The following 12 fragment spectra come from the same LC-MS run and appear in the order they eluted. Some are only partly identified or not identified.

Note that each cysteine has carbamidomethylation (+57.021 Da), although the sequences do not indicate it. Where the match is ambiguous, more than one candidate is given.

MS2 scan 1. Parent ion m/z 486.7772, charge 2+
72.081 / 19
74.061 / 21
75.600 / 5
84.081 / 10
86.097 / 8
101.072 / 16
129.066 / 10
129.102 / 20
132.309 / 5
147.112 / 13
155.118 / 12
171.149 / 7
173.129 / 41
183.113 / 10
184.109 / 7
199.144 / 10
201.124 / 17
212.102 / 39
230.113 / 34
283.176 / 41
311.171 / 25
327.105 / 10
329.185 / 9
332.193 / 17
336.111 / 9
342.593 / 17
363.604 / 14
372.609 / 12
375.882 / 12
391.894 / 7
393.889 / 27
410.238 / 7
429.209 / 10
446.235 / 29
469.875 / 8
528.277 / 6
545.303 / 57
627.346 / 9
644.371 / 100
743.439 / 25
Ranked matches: unknown

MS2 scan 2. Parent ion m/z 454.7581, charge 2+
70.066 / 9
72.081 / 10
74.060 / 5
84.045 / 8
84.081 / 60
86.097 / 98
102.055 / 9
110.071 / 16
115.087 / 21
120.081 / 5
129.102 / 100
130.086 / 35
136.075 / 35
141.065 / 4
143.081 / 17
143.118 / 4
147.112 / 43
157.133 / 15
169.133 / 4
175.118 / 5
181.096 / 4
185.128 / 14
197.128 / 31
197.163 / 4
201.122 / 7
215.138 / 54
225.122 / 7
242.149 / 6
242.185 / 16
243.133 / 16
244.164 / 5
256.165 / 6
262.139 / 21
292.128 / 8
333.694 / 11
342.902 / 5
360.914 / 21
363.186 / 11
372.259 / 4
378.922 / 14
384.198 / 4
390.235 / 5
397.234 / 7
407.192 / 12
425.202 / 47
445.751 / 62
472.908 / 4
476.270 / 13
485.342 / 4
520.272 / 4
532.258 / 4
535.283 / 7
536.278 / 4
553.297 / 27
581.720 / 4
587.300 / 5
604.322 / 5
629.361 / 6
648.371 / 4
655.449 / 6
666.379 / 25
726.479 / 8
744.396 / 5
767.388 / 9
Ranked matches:
1. ELLKYDK - 0.95
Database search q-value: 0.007 | Residues whose order the peaks leave open: none
Peak labels:
m/z 147.112: y(1)+
m/z 262.139: y(2)+
m/z 425.202: y(3)+
m/z 553.297: y(4)+
m/z 666.379: y(5)+
m/z 333.694: y(5)++
m/z 390.235: y(6)++
m/z 243.133: b(2)+
m/z 129.102: y(1)-H2O+
m/z 130.086: y(1)-NH3+
m/z 407.192: y(3)-H2O+
m/z 535.283: y(4)-H2O+
m/z 648.371: y(5)-H2O+
m/z 225.122: b(2)-H2O+
m/z 629.361: b(5)-H2O+
m/z 744.396: b(6)-H2O+
m/z 102.055: a(1)+
m/z 215.138: a(2)+
m/z 445.751: precursor-H2O++
m/z 242.185: int. LK
m/z 520.272: int. LKYD
m/z 84.045: Imm-E-H2O
m/z 84.081: Imm-K-NH3
m/z 86.097: Imm-L/I
m/z 136.075: Imm-Y

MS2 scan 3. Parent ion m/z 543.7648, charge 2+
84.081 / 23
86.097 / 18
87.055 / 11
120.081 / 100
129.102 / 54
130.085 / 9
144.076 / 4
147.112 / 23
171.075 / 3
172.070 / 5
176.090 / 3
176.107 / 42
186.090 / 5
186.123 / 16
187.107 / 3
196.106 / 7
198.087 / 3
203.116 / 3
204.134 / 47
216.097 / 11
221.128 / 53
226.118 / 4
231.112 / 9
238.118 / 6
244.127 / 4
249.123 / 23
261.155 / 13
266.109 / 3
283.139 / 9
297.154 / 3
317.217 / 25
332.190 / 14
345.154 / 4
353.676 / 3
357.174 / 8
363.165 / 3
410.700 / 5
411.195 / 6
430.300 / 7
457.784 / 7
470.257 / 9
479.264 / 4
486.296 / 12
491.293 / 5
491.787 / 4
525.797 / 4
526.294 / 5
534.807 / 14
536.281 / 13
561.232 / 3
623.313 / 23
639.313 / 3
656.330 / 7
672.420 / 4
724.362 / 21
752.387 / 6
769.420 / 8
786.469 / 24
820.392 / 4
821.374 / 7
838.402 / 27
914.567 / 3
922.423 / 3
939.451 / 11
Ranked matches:
1. FYDNNKTGK - 0.40
Peak labels:
m/z 147.112: y(1)+
m/z 204.134: y(2)+
m/z 939.451: y(8)+
m/z 129.102: y(1)-H2O+
m/z 130.085: y(1)-NH3+
m/z 186.123: y(2)-H2O+
m/z 187.107: y(2)-NH3+
m/z 922.423: b(8)-H2O+
m/z 283.139: a(2)+
m/z 84.081: Imm-K-NH3
m/z 87.055: Imm-N
m/z 120.081: Imm-F
Likely also present: NGKNELLLGK/2 at m/z 543.32, with b(2)+ 172.070, y(3)+ 317.217, y(4)+ 430.300, b(7)+ 769.420, y(7)+ 786.469, y(8)+ 914.567

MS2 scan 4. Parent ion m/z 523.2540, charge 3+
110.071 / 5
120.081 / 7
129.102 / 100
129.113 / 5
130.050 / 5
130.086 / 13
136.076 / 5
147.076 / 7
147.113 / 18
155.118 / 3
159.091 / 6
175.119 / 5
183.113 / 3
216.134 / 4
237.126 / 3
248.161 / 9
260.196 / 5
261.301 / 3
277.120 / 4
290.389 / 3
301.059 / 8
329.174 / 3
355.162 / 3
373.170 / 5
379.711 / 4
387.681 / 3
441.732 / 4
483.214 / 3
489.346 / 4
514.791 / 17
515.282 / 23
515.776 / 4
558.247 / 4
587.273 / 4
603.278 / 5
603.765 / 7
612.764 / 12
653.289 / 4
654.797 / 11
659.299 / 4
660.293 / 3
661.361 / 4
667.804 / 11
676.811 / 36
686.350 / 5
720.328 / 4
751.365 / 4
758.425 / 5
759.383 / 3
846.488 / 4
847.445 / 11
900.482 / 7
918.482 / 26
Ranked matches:
1. KIACIMGDGSTTGEK - 0.55
Peak labels:
m/z 147.113: y(1)+
m/z 720.328: y(14)++
m/z 237.126: b(4)++
m/z 129.102: y(1)-H2O+
m/z 130.086: y(1)-NH3+

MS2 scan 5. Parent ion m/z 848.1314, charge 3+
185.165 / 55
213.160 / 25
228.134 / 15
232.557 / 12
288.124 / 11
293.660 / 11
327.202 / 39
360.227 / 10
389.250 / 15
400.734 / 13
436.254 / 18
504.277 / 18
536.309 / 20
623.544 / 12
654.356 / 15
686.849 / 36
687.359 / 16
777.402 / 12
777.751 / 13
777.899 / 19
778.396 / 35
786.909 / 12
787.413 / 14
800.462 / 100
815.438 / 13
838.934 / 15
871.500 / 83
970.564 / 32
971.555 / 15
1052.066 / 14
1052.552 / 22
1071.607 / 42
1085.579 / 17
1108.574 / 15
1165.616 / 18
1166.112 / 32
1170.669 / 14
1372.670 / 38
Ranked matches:
1. NIVLTQSPASLAVSLGQRATISCR - 0.60
Peak labels:
m/z 1052.066: y(20)++
m/z 1108.574: y(21)++
m/z 228.134: b(2)+
m/z 327.202: b(3)+

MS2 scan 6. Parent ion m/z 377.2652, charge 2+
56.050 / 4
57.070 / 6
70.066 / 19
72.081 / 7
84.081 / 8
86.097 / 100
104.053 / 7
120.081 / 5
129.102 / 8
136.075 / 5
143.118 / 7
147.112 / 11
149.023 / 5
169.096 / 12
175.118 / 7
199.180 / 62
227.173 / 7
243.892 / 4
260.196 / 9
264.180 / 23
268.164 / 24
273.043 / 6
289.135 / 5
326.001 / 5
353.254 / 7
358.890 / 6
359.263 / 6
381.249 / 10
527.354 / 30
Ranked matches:
1. LIPAVLK - 0.45
Peak labels:
m/z 147.112: y(1)+
m/z 260.196: y(2)+
m/z 359.263: y(3)+
m/z 527.354: y(5)+
m/z 264.180: y(5)++
m/z 227.173: b(2)+
m/z 129.102: y(1)-H2O+
m/z 199.180: a(2)+
m/z 169.096: int. PA
m/z 268.164: int. PAV
m/z 381.249: int. IPAV
m/z 70.066: Imm-P
m/z 72.081: Imm-V
m/z 84.081: Imm-K-NH3
m/z 86.097: Imm-L/I

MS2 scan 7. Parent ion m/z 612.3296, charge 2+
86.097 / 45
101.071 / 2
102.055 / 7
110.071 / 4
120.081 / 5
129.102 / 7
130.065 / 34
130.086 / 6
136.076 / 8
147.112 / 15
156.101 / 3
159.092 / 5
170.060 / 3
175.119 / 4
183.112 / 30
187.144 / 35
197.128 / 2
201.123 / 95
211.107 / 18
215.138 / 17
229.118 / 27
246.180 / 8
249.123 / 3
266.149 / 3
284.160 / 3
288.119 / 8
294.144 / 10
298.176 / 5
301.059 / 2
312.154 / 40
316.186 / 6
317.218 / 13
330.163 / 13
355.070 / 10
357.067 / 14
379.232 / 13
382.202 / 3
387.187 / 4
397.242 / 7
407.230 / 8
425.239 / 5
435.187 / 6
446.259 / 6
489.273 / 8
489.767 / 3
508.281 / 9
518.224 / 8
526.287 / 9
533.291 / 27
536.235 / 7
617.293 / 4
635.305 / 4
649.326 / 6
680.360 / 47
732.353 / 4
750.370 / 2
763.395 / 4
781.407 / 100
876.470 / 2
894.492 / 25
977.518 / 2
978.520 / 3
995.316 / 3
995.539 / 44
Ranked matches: unknown

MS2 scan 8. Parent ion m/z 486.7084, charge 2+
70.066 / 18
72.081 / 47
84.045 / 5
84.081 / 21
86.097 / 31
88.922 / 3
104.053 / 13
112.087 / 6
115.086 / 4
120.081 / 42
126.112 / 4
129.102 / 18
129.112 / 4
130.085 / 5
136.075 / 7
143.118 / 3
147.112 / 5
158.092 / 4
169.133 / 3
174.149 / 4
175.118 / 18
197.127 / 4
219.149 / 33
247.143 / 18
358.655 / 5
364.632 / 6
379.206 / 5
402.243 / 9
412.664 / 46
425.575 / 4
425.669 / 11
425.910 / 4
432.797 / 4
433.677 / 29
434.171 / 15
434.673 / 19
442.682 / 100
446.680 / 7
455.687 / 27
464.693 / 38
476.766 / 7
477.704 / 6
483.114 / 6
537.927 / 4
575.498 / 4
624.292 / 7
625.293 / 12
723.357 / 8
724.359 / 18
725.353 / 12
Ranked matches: no peptide assigned

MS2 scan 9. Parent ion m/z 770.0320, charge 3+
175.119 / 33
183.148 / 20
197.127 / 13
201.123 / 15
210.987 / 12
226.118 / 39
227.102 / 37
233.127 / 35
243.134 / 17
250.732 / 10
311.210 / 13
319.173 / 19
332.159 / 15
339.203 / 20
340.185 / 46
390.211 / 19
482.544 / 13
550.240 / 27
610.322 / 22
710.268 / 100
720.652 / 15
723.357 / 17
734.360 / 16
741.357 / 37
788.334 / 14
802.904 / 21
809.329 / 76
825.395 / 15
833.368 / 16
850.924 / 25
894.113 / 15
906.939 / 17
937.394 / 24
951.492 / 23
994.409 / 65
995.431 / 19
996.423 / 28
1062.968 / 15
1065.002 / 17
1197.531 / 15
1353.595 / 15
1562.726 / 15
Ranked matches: unknown
Seems to contain ions of: AIPGALNGVMFNQGQVCCAGSR/3 at m/z 769.70, with y(1)+ 175.119, y(3)+ 319.173, b(4)+ 339.203, y(4)+ 390.211, y(5)+ 550.240, y(6)+ 710.268, y(8)+ 937.394

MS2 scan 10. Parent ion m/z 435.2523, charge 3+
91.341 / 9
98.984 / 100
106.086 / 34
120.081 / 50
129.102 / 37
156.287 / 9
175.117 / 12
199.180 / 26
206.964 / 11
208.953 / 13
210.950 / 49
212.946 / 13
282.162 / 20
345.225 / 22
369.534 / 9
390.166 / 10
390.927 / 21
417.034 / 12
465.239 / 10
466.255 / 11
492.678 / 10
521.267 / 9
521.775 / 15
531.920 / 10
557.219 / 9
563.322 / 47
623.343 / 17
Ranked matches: unassigned

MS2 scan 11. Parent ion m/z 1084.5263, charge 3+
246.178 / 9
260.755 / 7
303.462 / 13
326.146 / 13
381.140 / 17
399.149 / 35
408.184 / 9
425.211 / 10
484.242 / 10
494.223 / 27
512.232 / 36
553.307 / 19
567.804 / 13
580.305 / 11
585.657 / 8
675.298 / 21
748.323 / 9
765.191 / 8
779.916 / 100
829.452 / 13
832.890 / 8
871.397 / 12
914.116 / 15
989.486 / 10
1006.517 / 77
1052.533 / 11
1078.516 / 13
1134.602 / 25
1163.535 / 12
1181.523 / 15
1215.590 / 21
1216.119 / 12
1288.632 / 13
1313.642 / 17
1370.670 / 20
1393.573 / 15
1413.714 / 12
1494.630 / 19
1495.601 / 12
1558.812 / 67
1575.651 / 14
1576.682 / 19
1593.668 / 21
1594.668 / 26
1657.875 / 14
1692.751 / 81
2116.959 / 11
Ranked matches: unknown

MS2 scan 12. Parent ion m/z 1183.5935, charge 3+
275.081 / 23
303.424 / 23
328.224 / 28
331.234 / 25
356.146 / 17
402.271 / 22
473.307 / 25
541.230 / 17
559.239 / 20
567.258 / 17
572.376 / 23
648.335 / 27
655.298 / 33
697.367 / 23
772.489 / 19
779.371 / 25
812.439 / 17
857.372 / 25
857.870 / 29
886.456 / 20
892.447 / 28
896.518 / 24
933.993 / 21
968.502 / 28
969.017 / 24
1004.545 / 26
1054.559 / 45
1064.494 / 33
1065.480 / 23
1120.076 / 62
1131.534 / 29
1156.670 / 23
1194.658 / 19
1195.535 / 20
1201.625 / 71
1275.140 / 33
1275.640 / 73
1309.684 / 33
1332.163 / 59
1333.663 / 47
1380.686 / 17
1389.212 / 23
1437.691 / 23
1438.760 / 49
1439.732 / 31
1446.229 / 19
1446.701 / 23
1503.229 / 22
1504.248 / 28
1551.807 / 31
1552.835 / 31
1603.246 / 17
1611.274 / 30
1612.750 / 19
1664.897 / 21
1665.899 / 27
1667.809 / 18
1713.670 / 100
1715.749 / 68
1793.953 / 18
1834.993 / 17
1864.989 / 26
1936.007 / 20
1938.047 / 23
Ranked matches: no reliable match
Seems to contain ions of: TIISENNLNFYMTAAAELLEDHDAVTVVAAAIK/3 at m/z 1183.27, with b(3)+ 328.224, y(3)+ 331.234, y(4)+ 402.271, y(5)+ 473.307, y(6)+ 572.376, y(8)+ 772.489, y(14)+ 1438.760, y(17)+ 1793.953

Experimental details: The sample material stems from Bacillus atrophaeus ATCC 9372. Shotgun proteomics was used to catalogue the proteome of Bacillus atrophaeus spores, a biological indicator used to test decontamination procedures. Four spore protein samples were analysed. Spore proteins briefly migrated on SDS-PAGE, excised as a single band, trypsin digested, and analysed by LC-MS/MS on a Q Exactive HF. Peptides were produced with trypsin as the protease. MS used: Q Exactive HF.